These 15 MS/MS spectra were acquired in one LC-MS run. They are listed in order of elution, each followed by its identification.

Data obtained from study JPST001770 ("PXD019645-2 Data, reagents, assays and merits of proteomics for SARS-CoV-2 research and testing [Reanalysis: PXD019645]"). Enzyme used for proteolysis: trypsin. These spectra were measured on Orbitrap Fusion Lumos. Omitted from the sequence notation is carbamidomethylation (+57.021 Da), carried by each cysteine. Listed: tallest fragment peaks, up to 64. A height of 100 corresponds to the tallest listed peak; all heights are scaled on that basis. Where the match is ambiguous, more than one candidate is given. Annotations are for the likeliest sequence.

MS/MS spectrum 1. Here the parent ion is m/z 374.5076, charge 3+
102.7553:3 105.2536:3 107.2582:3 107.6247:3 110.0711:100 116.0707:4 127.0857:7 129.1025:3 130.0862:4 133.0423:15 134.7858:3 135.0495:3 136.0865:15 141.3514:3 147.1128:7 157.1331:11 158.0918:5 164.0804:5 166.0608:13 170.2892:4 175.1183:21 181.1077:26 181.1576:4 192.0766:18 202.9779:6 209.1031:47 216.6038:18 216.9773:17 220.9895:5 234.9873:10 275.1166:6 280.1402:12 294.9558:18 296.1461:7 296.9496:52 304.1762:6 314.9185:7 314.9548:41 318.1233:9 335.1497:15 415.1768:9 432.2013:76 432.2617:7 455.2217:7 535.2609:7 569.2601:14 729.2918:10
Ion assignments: y(1) +R at 175.1183; y(2) +C at 335.1497; y(3) +P at 432.2013; y(3)++ at 216.6038; y(4) +H at 569.2601; y(5) +C at 729.2918; b(2) +AH at 209.1031; b(3) +A at 280.1402; y(1)-NH3 at 158.0918; y(2)-NH3 at 318.1233; y(3)-NH3 at 415.1768; a(2) at 181.1077; immonium H at 110.0711; immonium C(cam) at 133.0423
What it could be:
  AHALCHPCR (prob. 0.99)
Modifications: only the fixed ones; Molecular formula: C45H72N18O12S2; Cleavages seen: 7 of 8; Residues the ladder does not order: A1-H2

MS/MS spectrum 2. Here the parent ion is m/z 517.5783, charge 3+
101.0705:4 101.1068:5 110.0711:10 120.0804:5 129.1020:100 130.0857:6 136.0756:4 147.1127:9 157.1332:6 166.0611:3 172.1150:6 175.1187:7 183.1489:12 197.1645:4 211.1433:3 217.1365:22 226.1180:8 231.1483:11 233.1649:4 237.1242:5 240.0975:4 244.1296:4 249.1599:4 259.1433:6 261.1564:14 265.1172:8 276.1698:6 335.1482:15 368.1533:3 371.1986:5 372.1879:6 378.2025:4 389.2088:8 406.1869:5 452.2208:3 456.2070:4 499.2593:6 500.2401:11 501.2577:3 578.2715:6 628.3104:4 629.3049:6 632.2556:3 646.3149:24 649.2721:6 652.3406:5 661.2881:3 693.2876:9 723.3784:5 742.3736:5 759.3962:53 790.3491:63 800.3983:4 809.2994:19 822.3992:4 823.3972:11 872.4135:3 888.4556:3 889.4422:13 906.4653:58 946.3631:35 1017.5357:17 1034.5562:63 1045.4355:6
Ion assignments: y(1) +R at 175.1187; y(3) +CA at 406.1869; y(5) +QD at 649.2721; y(6) +C at 809.2994; y(7) +H at 946.3631; y(8) +V at 1045.4355; y(10)++ +YI at 661.2881; a(1) at 101.1068; immonium Q at 101.0705; immonium H at 110.0711; immonium Y at 136.0756
What it could be:
  KTYIVHCQDCAR (prob. 0.90)
Modifications: only the fixed ones; Molecular formula: C64H103N21O20S2; Cleavages seen: 7 of 11; Residues the ladder does not order: K1-T2, Y3-I4, Q8-D9, C10-A11

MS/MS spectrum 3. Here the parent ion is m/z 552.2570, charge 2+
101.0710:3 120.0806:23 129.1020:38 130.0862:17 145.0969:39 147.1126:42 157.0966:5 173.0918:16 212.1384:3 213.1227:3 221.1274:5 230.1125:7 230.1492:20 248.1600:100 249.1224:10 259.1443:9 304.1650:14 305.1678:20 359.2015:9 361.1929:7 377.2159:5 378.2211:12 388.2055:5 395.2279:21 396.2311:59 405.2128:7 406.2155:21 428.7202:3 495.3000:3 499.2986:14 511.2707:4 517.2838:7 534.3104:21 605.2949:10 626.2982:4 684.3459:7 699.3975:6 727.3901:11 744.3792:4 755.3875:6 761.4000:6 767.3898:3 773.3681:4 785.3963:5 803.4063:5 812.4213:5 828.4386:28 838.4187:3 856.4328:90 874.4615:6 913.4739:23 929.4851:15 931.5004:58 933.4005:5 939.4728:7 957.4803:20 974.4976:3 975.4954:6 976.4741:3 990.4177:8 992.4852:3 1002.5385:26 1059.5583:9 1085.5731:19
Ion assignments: y(4) at 511.2707; y(5) +D at 626.2982; y(6) +F at 773.3681; y(7) +C at 933.4005; y(8) +G at 990.4177; immonium Q at 101.0710; immonium F at 120.0806
What it could be:
  LGCFDHAQR (prob. 0.90)
Modifications: only the fixed ones; Molecular formula: C46H70N16O14S; Cleavages seen: 5 of 8; Residues the ladder does not order: H6-R9

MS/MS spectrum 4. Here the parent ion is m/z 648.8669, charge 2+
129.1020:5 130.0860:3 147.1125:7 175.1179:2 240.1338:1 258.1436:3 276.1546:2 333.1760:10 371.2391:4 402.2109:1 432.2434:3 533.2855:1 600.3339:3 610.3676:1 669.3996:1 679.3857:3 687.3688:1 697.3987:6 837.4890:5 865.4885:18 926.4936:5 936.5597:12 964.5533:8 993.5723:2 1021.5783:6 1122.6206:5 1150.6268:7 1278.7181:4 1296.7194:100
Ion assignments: y(1) +K at 147.1125; y(2) +E at 276.1546; y(3) +G at 333.1760; y(4) +V at 432.2434; y(6) +PA at 600.3339; y(7) +S at 687.3688; y(10) +PAA at 926.4936; b(3) +LTR at 371.2391; b(6) +PAA at 610.3676; b(7) +S at 697.3987; b(9) +PA at 865.4885; b(10) +V at 964.5533; b(11) +G at 1021.5783; b(12) +E at 1150.6268; y(1)-H2O at 129.1020; y(1)-NH3 at 130.0860; y(2)-H2O at 258.1436; y(11)-NH3++ at 533.2855; b(7)-H2O at 679.3857; a(7) at 669.3996; a(9) at 837.4890; a(10) at 936.5597; a(12) at 1122.6206; precursor at 1296.7194; internal-PAA at 240.1338
What it could be:
  LTRPAASPAVGEK (prob. 0.99)
Modifications: none; Molecular formula: C56H97N17O18; Cleavages seen: 7 of 12; Residues the ladder does not order: L1-R3, P4-A6, P8-A9

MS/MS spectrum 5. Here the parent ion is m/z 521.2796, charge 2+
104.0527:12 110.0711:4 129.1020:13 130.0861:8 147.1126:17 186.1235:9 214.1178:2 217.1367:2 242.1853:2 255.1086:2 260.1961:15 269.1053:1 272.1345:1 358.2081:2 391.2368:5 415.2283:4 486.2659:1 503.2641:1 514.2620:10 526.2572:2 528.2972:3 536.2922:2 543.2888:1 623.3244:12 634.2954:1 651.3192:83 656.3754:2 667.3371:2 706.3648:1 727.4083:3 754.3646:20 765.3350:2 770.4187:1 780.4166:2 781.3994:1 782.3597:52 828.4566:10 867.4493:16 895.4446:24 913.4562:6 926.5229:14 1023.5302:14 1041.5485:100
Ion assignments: y(1) +K at 147.1126; y(2) +L at 260.1961; y(3) +M at 391.2368; y(4) +H at 528.2972; y(6) +LE at 770.4187; y(7) +R at 926.5229; b(2) +DR at 272.1345; b(4) +LE at 514.2620; b(5) +H at 651.3192; b(6) +M at 782.3597; b(7) +L at 895.4446; y(1)-H2O at 129.1020; y(1)-NH3 at 130.0861; y(2)-H2O at 242.1853; b(2)-NH3 at 255.1086; b(5)-NH3 at 634.2954; b(6)-NH3 at 765.3350; a(4) at 486.2659; a(5) at 623.3244; a(6) at 754.3646; a(7) at 867.4493; precursor at 1041.5485; internal-HM at 269.1053; internal-RLEH at 536.2922; immonium M at 104.0527; immonium H at 110.0711
What it could be:
  DRLEHMLK (prob. 0.99)
Modifications: none; Molecular formula: C44H76N14O13S; Cleavages seen: 6 of 7; Residues the ladder does not order: L3-E4

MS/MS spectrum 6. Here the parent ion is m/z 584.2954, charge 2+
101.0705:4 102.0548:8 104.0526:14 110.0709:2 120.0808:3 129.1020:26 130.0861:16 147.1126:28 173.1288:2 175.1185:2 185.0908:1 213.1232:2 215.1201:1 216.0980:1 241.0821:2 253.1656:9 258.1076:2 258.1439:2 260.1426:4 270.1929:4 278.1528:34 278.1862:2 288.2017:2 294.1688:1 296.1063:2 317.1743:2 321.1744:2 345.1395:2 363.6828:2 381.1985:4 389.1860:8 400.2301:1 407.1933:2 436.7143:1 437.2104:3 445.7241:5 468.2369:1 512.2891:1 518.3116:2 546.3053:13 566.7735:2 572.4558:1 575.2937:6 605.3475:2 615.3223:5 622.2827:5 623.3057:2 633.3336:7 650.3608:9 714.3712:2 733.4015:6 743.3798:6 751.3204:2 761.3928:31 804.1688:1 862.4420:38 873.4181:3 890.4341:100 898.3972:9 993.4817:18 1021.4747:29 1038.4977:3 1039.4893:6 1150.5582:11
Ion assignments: y(1) +K at 147.1126; y(2) +M at 278.1528; y(3) +E at 407.1933; y(5) +SQ at 622.2827; y(6) +E at 751.3204; y(7) +F at 898.3972; b(2) +LR at 270.1929; b(4) +FE at 546.3053; b(5) +S at 633.3336; b(5)++ at 317.1743; b(6) +Q at 761.3928; b(6)++ at 381.1985; b(7) +E at 890.4341; b(7)++ at 445.7241; b(8) +M at 1021.4747; y(1)-H2O at 129.1020; y(1)-NH3 at 130.0861; y(2)-H2O at 260.1426; y(3)-H2O at 389.1860; b(2)-NH3 at 253.1656; b(3)-NH3 at 400.2301; b(5)-H2O at 615.3223; b(6)-H2O at 743.3798; b(7)-NH3 at 873.4181; b(7)-H2O++ at 436.7143; b(7)-NH3++ at 437.2104; a(4) at 518.3116; a(6) at 733.4015; a(7) at 862.4420; a(8) at 993.4817; precursor-H2O++ at 575.2937; internal-SQ at 216.0980; internal-QE at 258.1076; internal-ESQ at 345.1395; immonium Q at 101.0705; immonium E at 102.0548; immonium M at 104.0526; immonium F at 120.0808
What it could be:
  LRFESQEMK (prob. 0.99)
Modifications: none; Molecular formula: C50H82N14O16S; Cleavages seen: 7 of 8; Residues the ladder does not order: L1-R2

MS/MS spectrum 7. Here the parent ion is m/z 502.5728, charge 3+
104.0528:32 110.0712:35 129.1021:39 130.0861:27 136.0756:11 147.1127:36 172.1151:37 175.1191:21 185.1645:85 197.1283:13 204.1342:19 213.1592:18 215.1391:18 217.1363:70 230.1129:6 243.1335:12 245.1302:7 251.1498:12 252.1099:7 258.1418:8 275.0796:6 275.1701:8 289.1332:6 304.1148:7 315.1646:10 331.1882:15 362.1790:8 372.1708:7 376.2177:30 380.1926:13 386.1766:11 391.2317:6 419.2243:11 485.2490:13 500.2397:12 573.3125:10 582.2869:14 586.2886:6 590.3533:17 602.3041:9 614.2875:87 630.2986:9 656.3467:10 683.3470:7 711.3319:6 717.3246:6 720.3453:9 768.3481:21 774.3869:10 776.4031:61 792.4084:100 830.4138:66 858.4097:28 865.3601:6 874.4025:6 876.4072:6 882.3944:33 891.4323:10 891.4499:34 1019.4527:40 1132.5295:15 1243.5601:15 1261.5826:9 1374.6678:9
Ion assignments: y(1) +K at 147.1127; y(2) +G at 204.1342; y(4) +SQ at 419.2243; y(5) +Y at 582.2869; y(6) +E at 711.3319; y(7) +G at 768.3481; y(8) +N at 882.3944; y(9) +H at 1019.4527; y(10) +L at 1132.5295; y(11) +E at 1261.5826; y(12) +I at 1374.6678; b(2) +MI at 245.1302; y(1)-H2O at 129.1021; y(1)-NH3 at 130.0861; y(3)-NH3 at 315.1646; y(8)-NH3 at 865.3601; y(11)-H2O at 1243.5601; b(6)-H2O at 720.3453; a(2) at 217.1363; internal-ELH-H2O at 362.1790; internal-ELH at 380.1926; immonium M at 104.0528; immonium H at 110.0712; immonium Y at 136.0756
What it could be:
  MIELHNGEYSQGK (prob. 0.99)
Modifications: none; Molecular formula: C64H100N18O22S; Cleavages seen: 11 of 12; Residues the ladder does not order: S10-Q11

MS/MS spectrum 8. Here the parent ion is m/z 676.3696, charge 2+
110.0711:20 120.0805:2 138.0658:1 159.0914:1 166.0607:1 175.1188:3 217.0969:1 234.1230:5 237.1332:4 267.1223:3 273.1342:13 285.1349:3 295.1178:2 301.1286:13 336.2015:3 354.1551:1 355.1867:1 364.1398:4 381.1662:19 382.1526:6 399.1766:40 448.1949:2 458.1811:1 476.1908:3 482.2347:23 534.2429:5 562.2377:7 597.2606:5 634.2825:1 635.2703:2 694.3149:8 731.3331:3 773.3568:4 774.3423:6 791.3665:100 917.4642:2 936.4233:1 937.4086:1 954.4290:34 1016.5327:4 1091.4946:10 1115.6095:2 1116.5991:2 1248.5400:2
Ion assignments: y(1) +R at 175.1188; y(8) at 917.4642; y(9) +V at 1016.5327; y(10) +V at 1115.6095; b(2) +VH at 237.1332; b(3) +V at 336.2015; immonium H at 110.0711
What it could be:
  VHVVALATEQER (prob. 0.90)
Modifications: none; Molecular formula: C58H98N18O19; Cleavages seen: 4 of 11; Residues the ladder does not order: V1-H2, A5-E11

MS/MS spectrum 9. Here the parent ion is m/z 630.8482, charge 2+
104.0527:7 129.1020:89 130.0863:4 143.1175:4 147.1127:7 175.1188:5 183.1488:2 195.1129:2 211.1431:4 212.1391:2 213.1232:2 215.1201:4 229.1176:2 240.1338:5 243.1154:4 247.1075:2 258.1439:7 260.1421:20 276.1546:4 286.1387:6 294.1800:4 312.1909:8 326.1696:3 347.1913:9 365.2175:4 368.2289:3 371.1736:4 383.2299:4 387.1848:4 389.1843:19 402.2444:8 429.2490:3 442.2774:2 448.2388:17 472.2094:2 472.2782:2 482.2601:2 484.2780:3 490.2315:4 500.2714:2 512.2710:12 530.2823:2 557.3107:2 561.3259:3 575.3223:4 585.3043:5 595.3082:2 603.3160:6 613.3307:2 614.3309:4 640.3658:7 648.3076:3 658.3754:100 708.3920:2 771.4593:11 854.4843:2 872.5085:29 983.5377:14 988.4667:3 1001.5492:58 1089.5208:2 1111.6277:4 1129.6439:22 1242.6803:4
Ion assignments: y(1) +K at 147.1127; y(2) +E at 276.1546; y(3) +A at 347.1913; y(4) +T at 448.2388; y(5) +L at 561.3259; y(6) +P at 658.3754; y(7) +I at 771.4593; y(8) +T at 872.5085; y(9) +E at 1001.5492; y(10) +K at 1129.6439; b(2) +MK at 260.1421; b(3) +E at 389.1843; b(4) +T at 490.2315; b(5) +I at 603.3160; y(1)-H2O at 129.1020; y(1)-NH3 at 130.0863; y(2)-H2O at 258.1439; y(6)-H2O at 640.3658; y(9)-H2O at 983.5377; y(10)-H2O at 1111.6277; b(2)-NH3 at 243.1154; b(3)-H2O at 371.1736; b(5)-H2O at 585.3043; a(5) at 575.3223; internal-IP-CO at 183.1488; internal-IP at 211.1431; internal-TIP-H2O at 294.1800; internal-TIP at 312.1909; internal-PLTA at 383.2299; internal-KETI at 472.2782; internal-PLTAE at 512.2710; immonium M at 104.0527
What it could be:
  MKETIPLTAEK (prob. 0.99)
Modifications: none; Molecular formula: C55H97N13O18S; Cleavages seen: 10 of 10; Residues the ladder does not order: none

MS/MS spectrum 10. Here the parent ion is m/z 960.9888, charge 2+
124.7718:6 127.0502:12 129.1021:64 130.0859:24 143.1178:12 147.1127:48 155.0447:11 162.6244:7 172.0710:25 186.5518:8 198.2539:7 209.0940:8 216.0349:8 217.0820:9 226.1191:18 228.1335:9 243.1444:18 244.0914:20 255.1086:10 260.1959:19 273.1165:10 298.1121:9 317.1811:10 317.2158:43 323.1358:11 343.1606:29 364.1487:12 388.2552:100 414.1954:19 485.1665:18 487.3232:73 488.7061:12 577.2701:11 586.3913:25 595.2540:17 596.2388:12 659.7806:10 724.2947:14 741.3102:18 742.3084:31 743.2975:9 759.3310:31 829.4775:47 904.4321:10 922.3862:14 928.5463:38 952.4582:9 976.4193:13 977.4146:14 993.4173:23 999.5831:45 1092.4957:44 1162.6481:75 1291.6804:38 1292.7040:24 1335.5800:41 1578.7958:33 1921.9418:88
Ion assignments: y(1) +K at 147.1127; y(2) +I at 260.1959; y(3) +G at 317.2158; y(4) +A at 388.2552; y(5) +V at 487.3232; y(6) +V at 586.3913; y(8) +NE at 829.4775; y(9) +V at 928.5463; y(10) +A at 999.5831; y(11) +Y at 1162.6481; y(12) +E at 1291.6804; b(2) +GN at 172.0710; b(3) +T at 273.1165; b(7) at 759.3310; b(8) +Y at 922.3862; b(9) +A at 993.4173; b(10) +V at 1092.4957; b(12) +NE at 1335.5800; y(1)-H2O at 129.1021; y(1)-NH3 at 130.0859; b(2)-NH3 at 155.0447; b(3)-H2O at 255.1086; b(5)-NH3 at 485.1665; b(7)-H2O at 741.3102; b(7)-NH3 at 742.3084; b(9)-NH3++ at 488.7061; b(11)-NH3++ at 595.2540; b(12)-NH3++ at 659.7806; internal-TD at 217.0820; internal-VAG at 228.1335; internal-NK at 243.1444; internal-NE at 244.0914; internal-VNE at 343.1606; internal-EYA at 364.1487; internal-AVNE at 414.1954
What it could be:
  GNTDNKEYAVNEVVAGIK (prob. 0.99)
Modifications: none; Molecular formula: C82H133N23O30; Cleavages seen: 13 of 17; Residues the ladder does not order: G1-N2, D4-K6, N11-E12

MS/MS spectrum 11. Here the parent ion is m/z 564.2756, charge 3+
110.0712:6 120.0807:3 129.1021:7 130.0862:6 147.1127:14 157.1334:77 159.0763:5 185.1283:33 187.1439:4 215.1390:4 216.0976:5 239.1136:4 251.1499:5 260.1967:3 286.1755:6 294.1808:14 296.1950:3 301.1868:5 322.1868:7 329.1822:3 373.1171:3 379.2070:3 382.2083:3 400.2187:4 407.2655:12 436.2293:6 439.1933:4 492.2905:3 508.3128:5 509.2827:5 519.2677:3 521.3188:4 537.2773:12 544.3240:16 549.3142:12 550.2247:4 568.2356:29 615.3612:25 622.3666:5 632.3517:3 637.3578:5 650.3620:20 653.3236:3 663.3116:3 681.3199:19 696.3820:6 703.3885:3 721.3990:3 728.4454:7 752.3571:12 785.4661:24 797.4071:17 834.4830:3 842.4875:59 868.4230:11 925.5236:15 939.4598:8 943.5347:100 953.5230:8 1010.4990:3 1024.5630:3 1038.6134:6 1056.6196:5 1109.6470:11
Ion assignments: y(1) +K at 147.1127; y(2) +L at 260.1967; y(3) +F at 407.2655; y(4) +T at 508.3128; y(5) +E at 637.3578; y(7) +AC at 868.4230; y(8) +A at 939.4598; y(9) +A at 1010.4990; b(2) +HT at 239.1136; b(4) +EA at 439.1933; b(5) +E at 568.2356; b(6) +I at 681.3199; b(7) +A at 752.3571; y(1)-H2O at 129.1021; y(1)-NH3 at 130.0862; y(12)-H2O++ at 653.3236; b(5)-H2O at 550.2247; b(6)-H2O at 663.3116; immonium H at 110.0712; immonium F at 120.0807
What it could be:
  HTEAEIAAACETFLK (prob. 0.99)
Modifications: only the fixed ones; Molecular formula: C73H115N19O25S; Cleavages seen: 11 of 14; Residues the ladder does not order: H1-T2, E3-A4, A9-C10

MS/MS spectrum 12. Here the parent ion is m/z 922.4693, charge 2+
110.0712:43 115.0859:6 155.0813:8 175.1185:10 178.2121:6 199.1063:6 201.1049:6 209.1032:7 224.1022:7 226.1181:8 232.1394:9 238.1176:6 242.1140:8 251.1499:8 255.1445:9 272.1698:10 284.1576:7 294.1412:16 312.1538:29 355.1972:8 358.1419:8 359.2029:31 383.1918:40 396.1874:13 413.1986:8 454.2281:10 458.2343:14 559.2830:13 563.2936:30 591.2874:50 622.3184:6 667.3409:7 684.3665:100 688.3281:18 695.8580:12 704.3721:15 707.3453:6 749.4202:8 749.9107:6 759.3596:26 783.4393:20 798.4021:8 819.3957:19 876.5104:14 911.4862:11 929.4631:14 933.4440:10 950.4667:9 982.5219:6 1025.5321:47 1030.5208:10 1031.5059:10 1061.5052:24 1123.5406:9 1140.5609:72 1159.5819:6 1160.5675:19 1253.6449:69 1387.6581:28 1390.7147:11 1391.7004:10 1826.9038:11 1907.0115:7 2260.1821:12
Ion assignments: y(1) +R at 175.1185; y(2) +P at 272.1698; y(3) +S at 359.2029; y(6) +PVE at 684.3665; y(7) +V at 783.4393; y(8) +Q at 911.4862; y(9) +N at 1025.5321; y(10) +D at 1140.5609; y(11) +L at 1253.6449; y(12) +H at 1390.7147; y(12)++ at 695.8580; b(3) +[Gln->pyro-Glu]-QSI at 312.1538; b(4) +A at 383.1918; b(5) +A at 454.2281; b(6) +H at 591.2874; b(7) +L at 704.3721; b(8) +D at 819.3957; b(9) +N at 933.4440; b(10) +Q at 1061.5052; b(11) +V at 1160.5675; y(2)-NH3 at 255.1445; y(6)-NH3 at 667.3409; y(10)-NH3 at 1123.5406; b(3)-H2O at 294.1412; a(3) at 284.1576; a(4) at 355.1972; a(6) at 563.2936; internal-AH at 209.1032; internal-HL at 251.1499; immonium H at 110.0712
What it could be:
  [Gln->pyro-Glu]-QSIAAHLDNQVPVESPR (prob. 0.99)
Modifications: cyclisation to pyroglutamate on the N-terminus; Molecular formula: C79H126N24O27; Cleavages seen: 12 of 16; Residues the ladder does not order: Q1-I3, P12-E14

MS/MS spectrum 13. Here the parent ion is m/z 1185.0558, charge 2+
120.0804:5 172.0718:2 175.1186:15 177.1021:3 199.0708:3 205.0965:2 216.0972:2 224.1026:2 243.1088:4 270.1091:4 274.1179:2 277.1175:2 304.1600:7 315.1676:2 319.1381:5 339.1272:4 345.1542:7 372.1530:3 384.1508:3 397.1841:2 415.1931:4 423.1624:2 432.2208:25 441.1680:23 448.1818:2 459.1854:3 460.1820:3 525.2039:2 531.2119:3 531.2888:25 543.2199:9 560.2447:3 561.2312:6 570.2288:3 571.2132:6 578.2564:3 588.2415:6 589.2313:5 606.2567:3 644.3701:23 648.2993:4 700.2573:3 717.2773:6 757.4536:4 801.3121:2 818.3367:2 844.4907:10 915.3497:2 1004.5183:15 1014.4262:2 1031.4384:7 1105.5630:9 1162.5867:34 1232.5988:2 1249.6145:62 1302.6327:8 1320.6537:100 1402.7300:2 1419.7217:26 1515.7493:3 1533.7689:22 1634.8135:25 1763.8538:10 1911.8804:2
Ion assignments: y(1) +R at 175.1186; y(2) +E at 304.1600; y(3) +Q at 432.2208; y(4) +V at 531.2888; y(5) +I at 644.3701; y(6) +I at 757.4536; y(7) +S at 844.4907; y(8) +C at 1004.5183; y(9) +T at 1105.5630; y(10) +G at 1162.5867; y(11) +S at 1249.6145; y(12) +A at 1320.6537; y(13) +V at 1419.7217; y(14) +N at 1533.7689; y(15) +T at 1634.8135; y(16) +E at 1763.8538; b(5) at 459.1854; b(6) +F at 606.2567; y(3)-NH3 at 415.1931; y(11)-NH3 at 1232.5988; y(12)-H2O at 1302.6327; y(14)-H2O at 1515.7493; b(2)-H2O at 199.0708; b(3)-H2O at 270.1091; b(4)-H2O at 384.1508; b(5)-H2O at 441.1680; b(6)-H2O at 588.2415; b(6)-NH3 at 589.2313; b(7)-H2O at 717.2773; b(8)-H2O at 818.3367; b(10)-H2O at 1031.4384; a(6) at 578.2564; internal-NG at 172.0718; internal-GF-CO at 177.1021; internal-GF at 205.0965; internal-TN at 216.0972; internal-ANG at 243.1088; internal-FE at 277.1175; internal-TNV at 315.1676; internal-NGF at 319.1381; internal-NGFE at 448.1818; immonium F at 120.0804
What it could be:
  ESANGFETNVASGTCSIIVQER (prob. 0.99)
Modifications: only the fixed ones; Molecular formula: C97H157N29O38S; Cleavages seen: 17 of 21; Residues the ladder does not order: E1-G5

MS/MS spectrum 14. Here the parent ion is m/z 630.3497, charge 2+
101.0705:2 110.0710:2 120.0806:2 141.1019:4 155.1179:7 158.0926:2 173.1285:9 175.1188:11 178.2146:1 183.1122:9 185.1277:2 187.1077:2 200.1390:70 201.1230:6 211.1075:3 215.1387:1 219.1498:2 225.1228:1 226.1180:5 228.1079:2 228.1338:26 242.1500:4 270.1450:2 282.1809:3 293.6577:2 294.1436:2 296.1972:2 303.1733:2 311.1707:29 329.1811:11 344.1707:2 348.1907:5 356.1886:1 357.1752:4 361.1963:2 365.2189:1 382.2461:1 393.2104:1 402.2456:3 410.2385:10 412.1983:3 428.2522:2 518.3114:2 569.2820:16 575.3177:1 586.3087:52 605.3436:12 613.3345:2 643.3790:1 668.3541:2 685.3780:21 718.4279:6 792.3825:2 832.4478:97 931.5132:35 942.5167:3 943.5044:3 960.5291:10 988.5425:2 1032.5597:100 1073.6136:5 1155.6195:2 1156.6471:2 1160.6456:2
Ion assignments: y(1) +R at 175.1188; y(2) +W at 361.1963; y(4) +PQ at 586.3087; y(5) +V at 685.3780; y(6) +F at 832.4478; y(7) +V at 931.5132; y(8) +T at 1032.5597; b(2) +NI at 228.1338; b(3) +T at 329.1811; b(4) +V at 428.2522; b(5) +F at 575.3177; y(1)-NH3 at 158.0926; y(2)-NH3 at 344.1707; y(4)-NH3 at 569.2820; y(5)-NH3 at 668.3541; b(2)-NH3 at 211.1075; b(3)-H2O at 311.1707; b(4)-H2O at 410.2385; a(2) at 200.1390; internal-TV-CO at 173.1285; internal-TV-H2O at 183.1122; internal-TV at 201.1230; internal-IT at 215.1387; internal-PQ at 226.1180; internal-TVF at 348.1907; internal-PQW at 412.1983; immonium Q at 101.0705; immonium F at 120.0806
What it could be:
  NITVFVPQWR (prob. 0.99)
Modifications: none; Molecular formula: C60H90N16O14; Cleavages seen: 7 of 9; Residues the ladder does not order: N1-I2, P7-Q8

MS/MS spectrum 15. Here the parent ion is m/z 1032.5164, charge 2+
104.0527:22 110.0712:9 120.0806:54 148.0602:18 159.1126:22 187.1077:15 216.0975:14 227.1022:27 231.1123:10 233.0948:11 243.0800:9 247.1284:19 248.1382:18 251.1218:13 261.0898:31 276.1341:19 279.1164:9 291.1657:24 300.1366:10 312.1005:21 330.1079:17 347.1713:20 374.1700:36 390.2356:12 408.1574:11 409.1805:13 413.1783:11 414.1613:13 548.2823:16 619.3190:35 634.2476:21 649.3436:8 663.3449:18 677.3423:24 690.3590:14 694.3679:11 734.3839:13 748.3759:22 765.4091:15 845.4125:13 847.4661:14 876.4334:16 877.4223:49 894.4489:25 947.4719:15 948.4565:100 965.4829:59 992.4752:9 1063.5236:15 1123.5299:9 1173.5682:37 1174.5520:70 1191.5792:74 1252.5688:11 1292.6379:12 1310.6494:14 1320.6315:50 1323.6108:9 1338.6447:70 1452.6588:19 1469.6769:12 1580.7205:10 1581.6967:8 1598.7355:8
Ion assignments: y(3) +SGK at 291.1657; y(4) +V at 390.2356; y(6) +SW at 663.3449; y(7) +A at 734.3839; y(8) +L at 847.4661; b(2) +QS at 216.0975; y(2)-NH3 at 187.1077; b(4)-H2O at 413.1783; b(4)-NH3 at 414.1613
What it could be:
  QSSQIQNSACILASWVSGK (prob. 0.90)
Modifications: only the fixed ones; Molecular formula: C87H142N26O30S; Cleavages seen: 6 of 18; Residues the ladder does not order: Q1-S2, S3-I11, S14-W15, S17-K19